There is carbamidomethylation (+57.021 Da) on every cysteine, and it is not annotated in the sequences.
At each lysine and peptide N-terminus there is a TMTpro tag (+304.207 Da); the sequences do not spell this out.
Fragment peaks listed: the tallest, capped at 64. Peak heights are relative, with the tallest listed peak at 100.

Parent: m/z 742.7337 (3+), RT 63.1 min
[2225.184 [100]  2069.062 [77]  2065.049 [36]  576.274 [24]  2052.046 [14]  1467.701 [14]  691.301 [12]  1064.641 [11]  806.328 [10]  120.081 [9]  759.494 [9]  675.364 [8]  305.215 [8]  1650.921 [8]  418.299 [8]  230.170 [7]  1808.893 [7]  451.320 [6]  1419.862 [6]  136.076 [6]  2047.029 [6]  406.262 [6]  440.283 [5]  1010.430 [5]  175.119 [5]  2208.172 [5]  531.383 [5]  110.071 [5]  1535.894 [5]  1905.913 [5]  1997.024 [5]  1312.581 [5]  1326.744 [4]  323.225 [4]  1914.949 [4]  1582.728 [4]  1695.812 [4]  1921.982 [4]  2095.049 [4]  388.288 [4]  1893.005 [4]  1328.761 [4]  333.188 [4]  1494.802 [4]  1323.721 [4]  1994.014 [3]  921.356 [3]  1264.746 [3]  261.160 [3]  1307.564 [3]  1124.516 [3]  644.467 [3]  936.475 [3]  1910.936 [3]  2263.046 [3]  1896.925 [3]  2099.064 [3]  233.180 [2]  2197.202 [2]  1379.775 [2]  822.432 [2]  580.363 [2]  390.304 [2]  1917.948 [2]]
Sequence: LLLDNKDDN[Deamidated]GGEASR
Confidence in the match: confident
Other possibilities: none close
Modifications: deamidation on N9
Chemical formula: C81[13C]14H158N22[15N]4O34
Monoisotopic mass: 2225.1785 Da
Backbone bonds with an ion: 10 of 14
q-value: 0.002
Neutral mass: 2225.179 Da
Residues whose order the peaks leave open: N5-K6, G10-E12, A13-S14
Peak assignments:
y1 175.119
tag ion 305.215
y3 333.188
a1 390.304
b1 418.299
b2 531.383
y6 576.274
b3 644.467
y7 691.301
b4 759.494
y8 806.328
y9 921.356
y11 1467.701
b8 1535.894
y12 1582.728
b9 1650.921
y13 1695.812
y14 1808.893

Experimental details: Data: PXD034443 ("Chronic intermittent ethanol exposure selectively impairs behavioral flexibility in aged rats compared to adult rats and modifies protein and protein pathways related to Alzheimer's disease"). Source species: Rattus norvegicus. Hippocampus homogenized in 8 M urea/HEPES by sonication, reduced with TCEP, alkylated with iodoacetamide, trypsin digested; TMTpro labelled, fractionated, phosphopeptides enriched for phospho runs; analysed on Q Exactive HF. Experimental condition: material: hippocampus; time: young adult (8 weeks old at start); tmt mix: ethanol gavage and water gavage rats; fraction: 2. Protease: trypsin. Spectra were acquired on Q Exactive HF.